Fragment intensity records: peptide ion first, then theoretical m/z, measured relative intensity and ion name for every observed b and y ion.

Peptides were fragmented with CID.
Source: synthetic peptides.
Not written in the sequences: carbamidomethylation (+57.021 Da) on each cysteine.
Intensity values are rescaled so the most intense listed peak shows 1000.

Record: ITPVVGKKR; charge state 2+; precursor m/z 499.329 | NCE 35
175.119: 20 "y(1)"
215.139: 20 "b(2)"
294.203: 10 "y(5)²⁺"
392.264: 1000 "y(7)²⁺"
488.330: 40 "y(4)"
587.399: 30 "y(5)"
783.520: 140 "y(7)"
823.540: 20 "b(8)"

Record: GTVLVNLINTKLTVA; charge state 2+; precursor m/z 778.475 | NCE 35
470.297: 53 "b(5)"
531.350: 53 "y(5)"
577.351: 53 "b(11)²⁺"
632.398: 53 "y(6)"
633.893: 53 "b(12)²⁺"
684.417: 579 "b(13)²⁺"
697.424: 79 "b(7)"
733.951: 1000 "b(14)²⁺"
746.441: 184 "y(7)"
810.508: 79 "b(8)"
859.525: 105 "y(8)"
924.551: 26 "b(9)"
1025.599: 79 "b(10)"
1086.652: 79 "y(10)"
1153.694: 79 "b(11)"
1266.778: 132 "b(12)"
1367.826: 184 "b(13)"

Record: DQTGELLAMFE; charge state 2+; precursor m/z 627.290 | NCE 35
244.093: 21 "b(2)"
295.129: 452 "y(2)"
345.140: 32 "b(3)"
426.169: 419 "y(3)"
497.206: 1000 "y(4)"
531.205: 613 "b(5)"
610.291: 495 "y(5)"
644.289: 204 "b(6)"
723.375: 688 "y(6)"
757.373: 785 "b(7)"
828.410: 634 "b(8)"
852.417: 32 "y(7)"
909.439: 43 "y(8)"
959.450: 591 "b(9)"
1010.486: 75 "y(9)"
1106.519: 398 "b(10)"

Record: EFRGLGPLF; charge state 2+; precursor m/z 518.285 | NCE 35
166.086: 390 "y(1)"
277.118: 30 "b(2)"
279.170: 30 "y(2)"
376.223: 230 "y(3)"
379.203: 160 "b(7)²⁺"
433.245: 350 "y(4)"
435.745: 1000 "b(8)²⁺"
453.763: 30 "y(8)²⁺"
490.241: 140 "b(4)"
546.329: 20 "y(5)"
603.350: 250 "y(6)"
660.346: 130 "b(6)"
757.399: 30 "b(7)"
759.451: 80 "y(7)"
870.483: 380 "b(8)"

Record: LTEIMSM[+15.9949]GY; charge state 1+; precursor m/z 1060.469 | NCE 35
344.182: 133 "b(3)"
386.138: 157 "y(3)"
457.266: 181 "b(4)"
473.170: 542 "y(4)"
588.306: 361 "b(5)"
604.211: 1000 "y(5)"
675.338: 217 "b(6)"
717.295: 614 "y(6)"
822.374: 904 "b(7)"
846.337: 253 "y(7)"
879.395: 892 "b(8)"
947.385: 36 "y(8)"

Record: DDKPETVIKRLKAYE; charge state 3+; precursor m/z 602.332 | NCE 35
311.124: 30 "y(2)"
390.224: 10 "y(6)²⁺"
454.272: 20 "y(7)²⁺"
456.209: 10 "b(4)"
510.256: 50 "y(4)"
513.777: 10 "b(9)²⁺"
560.348: 30 "y(9)²⁺"
585.251: 50 "b(5)"
610.872: 90 "y(10)²⁺"
623.340: 20 "y(5)"
648.370: 20 "b(11)²⁺"
675.393: 50 "y(11)²⁺"
686.299: 20 "b(6)"
712.417: 60 "b(12)²⁺"
723.919: 1000 "y(12)²⁺"
747.936: 50 "b(13)²⁺"
779.441: 40 "y(6)"
785.368: 20 "b(7)"
787.967: 40 "y(13)²⁺"
829.467: 100 "b(14)²⁺"
845.480: 10 "y(14)²⁺"
907.536: 30 "y(7)"
1020.620: 20 "y(8)"

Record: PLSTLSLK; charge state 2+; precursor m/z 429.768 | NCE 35
147.113: 20 "y(1)"
211.144: 200 "b(2)"
260.197: 10 "y(2)"
298.176: 30 "b(3)"
347.229: 30 "y(3)"
399.224: 10 "b(4)"
460.313: 20 "y(4)"
561.361: 60 "y(5)"
648.393: 1000 "y(6)"
761.477: 180 "y(7)"

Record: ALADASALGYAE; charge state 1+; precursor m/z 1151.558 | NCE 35
382.161: 20 "y(3)"
439.182: 10 "y(4)"
442.230: 10 "b(5)"
529.262: 10 "b(6)"
552.266: 60 "y(5)"
600.299: 120 "b(7)"
623.304: 70 "y(6)"
710.336: 50 "y(7)"
713.383: 310 "b(8)"
770.404: 210 "b(9)"
781.373: 20 "y(8)"
896.400: 20 "y(9)"
933.468: 1000 "b(10)"
967.437: 40 "y(10)"
1004.505: 760 "b(11)"

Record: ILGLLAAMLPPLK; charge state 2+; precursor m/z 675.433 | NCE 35
227.175: 46 "b(2)"
260.197: 92 "y(2)"
284.197: 103 "b(3)"
349.717: 34 "y(6)²⁺"
357.250: 23 "y(3)"
385.236: 69 "y(7)²⁺"
397.281: 207 "b(4)"
420.754: 23 "y(8)²⁺"
454.302: 942 "y(4)"
477.296: 34 "y(9)²⁺"
510.365: 356 "b(5)"
533.838: 34 "y(10)²⁺"
562.349: 402 "y(11)²⁺"
567.386: 57 "y(5)"
581.402: 115 "b(6)"
618.891: 230 "y(12)²⁺"
652.439: 172 "b(7)"
698.427: 46 "y(6)"
769.464: 80 "y(7)"
783.480: 126 "b(8)"
840.501: 69 "y(8)"
896.564: 1000 "b(9)"
953.585: 57 "y(9)"
993.617: 57 "b(10)"
1090.669: 23 "b(11)"
1123.691: 23 "y(11)"
1203.753: 69 "b(12)"

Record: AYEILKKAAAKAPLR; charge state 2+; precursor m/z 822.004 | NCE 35
235.108: 30 "b(2)"
364.150: 200 "b(3)"
385.256: 100 "y(3)"
399.253: 20 "y(8)²⁺"
456.293: 260 "y(4)"
459.276: 10 "b(8)²⁺"
463.301: 20 "y(9)²⁺"
477.234: 210 "b(4)"
527.348: 70 "y(10)²⁺"
583.890: 80 "y(11)²⁺"
584.388: 200 "y(5)"
590.318: 110 "b(5)"
640.432: 210 "y(12)²⁺"
655.425: 250 "y(6)"
704.954: 100 "y(13)²⁺"
718.413: 20 "b(6)"
726.462: 410 "y(7)"
734.948: 10 "b(14)²⁺"
786.485: 40 "y(14)²⁺"
797.499: 930 "y(8)"
846.508: 120 "b(7)"
917.545: 170 "b(8)"
925.594: 1000 "y(9)"
988.583: 160 "b(9)"
1053.689: 500 "y(10)"
1059.620: 150 "b(10)"
1166.773: 210 "y(11)"
1187.715: 160 "b(11)"
1258.752: 110 "b(12)"
1279.857: 30 "y(12)"
1408.900: 10 "y(13)"
1468.889: 50 "b(14)"

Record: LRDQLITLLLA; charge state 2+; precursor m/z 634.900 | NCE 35
203.139: 30 "y(2)"
316.223: 20 "y(3)"
477.293: 140 "b(8)²⁺"
513.278: 20 "b(4)"
530.355: 40 "y(5)"
533.835: 910 "b(9)²⁺"
590.377: 1000 "b(10)²⁺"
626.362: 20 "b(5)"
739.446: 100 "b(6)"
840.494: 40 "b(7)"
953.578: 120 "b(8)"
1066.662: 270 "b(9)"

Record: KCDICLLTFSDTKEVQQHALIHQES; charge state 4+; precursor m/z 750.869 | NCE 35
339.141: 22 "b(5)²⁺"
363.151: 67 "y(3)"
395.683: 44 "b(6)²⁺"
404.160: 44 "b(3)"
452.225: 44 "b(7)²⁺"
467.741: 44 "y(8)²⁺"
500.210: 200 "y(4)"
502.749: 111 "b(8)²⁺"
517.244: 67 "b(4)"
549.953: 178 "y(14)³⁺"
576.283: 22 "b(9)²⁺"
588.295: 44 "y(15)³⁺"
604.295: 22 "b(15)³⁺"
613.294: 111 "y(5)"
617.306: 111 "y(16)³⁺"
619.799: 44 "b(10)²⁺"
645.333: 111 "y(11)²⁺"
646.982: 67 "b(16)³⁺"
666.329: 178 "y(17)³⁺"
677.275: 200 "b(5)"
689.668: 67 "b(17)³⁺"
700.012: 222 "y(18)³⁺"
709.855: 89 "y(12)²⁺"
726.378: 400 "y(6)"
727.836: 133 "b(12)²⁺"
735.354: 67 "b(18)³⁺"
737.706: 67 "y(19)³⁺"
759.033: 311 "b(19)³⁺"
773.902: 133 "y(13)²⁺"
775.401: 89 "y(20)³⁺"
790.359: 378 "b(6)"
791.884: 222 "b(13)²⁺"
797.415: 489 "y(7)"
824.426: 244 "y(14)²⁺"
828.744: 89 "y(21)³⁺"
834.422: 89 "b(21)³⁺"
856.405: 156 "b(14)²⁺"
866.439: 156 "y(22)³⁺"
880.109: 933 "b(22)³⁺"
881.940: 333 "y(15)²⁺"
903.443: 267 "b(7)"
904.781: 289 "y(23)³⁺"
905.939: 178 "b(15)²⁺"
922.795: 600 "b(23)³⁺"
925.456: 622 "y(16)²⁺"
934.474: 133 "y(8)"
958.125: 1000 "y(24)³⁺"
965.809: 22 "b(24)³⁺"
969.969: 67 "b(16)²⁺"
998.990: 578 "y(17)²⁺"
1004.490: 200 "b(8)"
1033.998: 178 "b(17)²⁺"
1049.514: 800 "y(18)²⁺"
1062.533: 89 "y(9)"
1106.056: 200 "y(19)²⁺"
1151.559: 67 "b(9)"
1162.598: 89 "y(20)²⁺"
1190.591: 22 "y(10)"
1194.588: 44 "b(20)²⁺"
1238.591: 22 "b(10)"
1242.613: 133 "y(21)²⁺"
1251.130: 133 "b(21)²⁺"
1299.155: 22 "y(22)²⁺"
1319.659: 22 "b(22)²⁺"
1353.618: 67 "b(11)"

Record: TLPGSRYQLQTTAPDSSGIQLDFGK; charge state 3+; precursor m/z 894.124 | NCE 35
351.203: 39 "y(3)"
466.230: 98 "y(4)"
572.809: 20 "b(10)²⁺"
579.314: 78 "y(5)"
623.333: 78 "b(11)²⁺"
632.314: 569 "y(12)²⁺"
667.833: 137 "y(13)²⁺"
673.857: 78 "b(12)²⁺"
707.372: 98 "y(6)"
709.375: 314 "b(13)²⁺"
718.357: 20 "y(14)²⁺"
757.902: 20 "b(14)²⁺"
768.881: 78 "y(15)²⁺"
775.410: 39 "b(7)"
815.415: 20 "b(15)²⁺"
820.456: 39 "y(7)"
832.910: 59 "y(16)²⁺"
858.931: 78 "b(16)²⁺"
877.478: 137 "y(8)"
903.468: 39 "b(8)"
930.958: 98 "b(18)²⁺"
964.510: 78 "y(9)"
987.500: 78 "b(19)²⁺"
1016.552: 59 "b(9)"
1051.542: 118 "y(10)"
1108.071: 98 "b(21)²⁺"
1144.611: 78 "b(10)"
1165.585: 78 "b(22)²⁺"
1166.569: 78 "y(11)"
1233.617: 451 "y(23)²⁺"
1239.119: 78 "b(23)²⁺"
1245.659: 59 "b(11)"
1263.622: 1000 "y(12)"
1267.630: 20 "b(24)²⁺"
1334.659: 118 "y(13)"
1346.706: 39 "b(12)"
1417.743: 177 "b(13)"
1435.706: 39 "y(14)"